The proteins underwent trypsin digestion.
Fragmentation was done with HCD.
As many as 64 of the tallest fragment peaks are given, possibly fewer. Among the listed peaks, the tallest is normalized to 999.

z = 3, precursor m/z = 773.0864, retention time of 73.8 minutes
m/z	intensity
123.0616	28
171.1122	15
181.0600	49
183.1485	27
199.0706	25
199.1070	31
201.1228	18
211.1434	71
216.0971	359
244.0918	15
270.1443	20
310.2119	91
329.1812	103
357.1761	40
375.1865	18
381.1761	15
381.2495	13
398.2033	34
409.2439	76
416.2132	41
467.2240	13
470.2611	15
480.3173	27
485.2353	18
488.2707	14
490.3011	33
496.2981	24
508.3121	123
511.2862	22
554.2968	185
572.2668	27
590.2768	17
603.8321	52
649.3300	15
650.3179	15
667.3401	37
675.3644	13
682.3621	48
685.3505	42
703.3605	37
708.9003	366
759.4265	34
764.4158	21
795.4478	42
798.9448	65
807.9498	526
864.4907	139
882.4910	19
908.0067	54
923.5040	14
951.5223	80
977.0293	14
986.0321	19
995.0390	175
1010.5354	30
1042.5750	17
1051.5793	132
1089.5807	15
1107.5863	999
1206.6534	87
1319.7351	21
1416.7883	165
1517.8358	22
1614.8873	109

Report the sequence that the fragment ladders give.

Precursor m/z 773.0864, charge 3+, neutral mass 2316.237 Da.

Reading from the C-terminal end, the y series starts at water plus a proton (19.018):
y ion 496.2981: +477.2803 = unidentified residues
y ion 682.3621: +186.0640 = a gap, perhaps W, or A + D, or E + G
y ion 795.4478: +113.0857 = L/I
y ion 923.5040: +128.0562 = Q
y ion 1010.5354: +87.0314 = S
y ion 1107.5863: +97.0509 = P
y ion 1206.6534: +99.0671 = V
y ion 1319.7351: +113.0817 = L/I
y ion 1416.7883: +97.0532 = P
y ion 1517.8358: +101.0475 = T
y ion 1614.8873: +97.0515 = P
From the last y ion up to MH+: 702.36 = unidentified residues

b ladder from the N-terminus, baseline proton = 1.007:
b2 216.0971: +215.0898 = a gap, perhaps N + T, or Q + S
b3 329.1812: +113.0841 = L/I
b4 416.2132: +87.0320 = S
b6 590.2768: +174.0636 = tentatively S + S
b7 703.3605: +113.0837 = L/I

Sequence with mass gaps: [215.0898 Da]LS[174.0636 Da]LPTPLVPSQL[186.0640 Da][477.2803 Da]. Any L could be I.

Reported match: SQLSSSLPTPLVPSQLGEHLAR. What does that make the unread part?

215.0898 = SQ (calculated 215.091)
174.0636 = SS (calculated 174.064)
186.0640 = GE (calculated 186.064)
477.2803 = HLAR (calculated 477.281)
The peptide's calculated mass is 2316.244 Da.

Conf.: 99%
Identified fragments: [(171.1122, "internal-LG"), (183.1485, "internal-LP-CO"), (199.0706, "b2-NH3"), (199.1070, "internal-PT"), (201.1228, "internal-LS"), (211.1434, "internal-LP"), (216.0971, "b2"), (310.2119, "internal-PLV"), (329.1812, "b3"), (375.1865, "internal-LSSS"), (398.2033, "b4-H2O"), (409.2439, "internal-LPTP"), (416.2132, "b4"), (485.2353, "b5-H2O"), (496.2981, "y4"), (508.3121, "internal-PTPLV"), (554.2968, "y10²⁺"), (572.2668, "b6-H2O"), (590.2768, "b6"), (603.8321, "y11²⁺"), (675.3644, "a7"), (682.3621, "y6"), (685.3505, "b7-H2O"), (703.3605, "b7"), (708.9003, "y13²⁺"), (759.4265, "y14²⁺"), (795.4478, "y7"), (798.9448, "y15-H2O²⁺"), (807.9498, "y15²⁺"), (864.4907, "y16²⁺"), (908.0067, "y17²⁺"), (923.5040, "y8"), (951.5223, "y18²⁺"), (986.0321, "y19-H2O²⁺"), (995.0390, "y19²⁺"), (1010.5354, "y9"), (1042.5750, "y20-H2O²⁺"), (1051.5793, "y20²⁺"), (1089.5807, "y10-H2O"), (1107.5863, "y10"), (1206.6534, "y11"), (1319.7351, "y12"), (1416.7883, "y13"), (1517.8358, "y14"), (1614.8873, "y15")]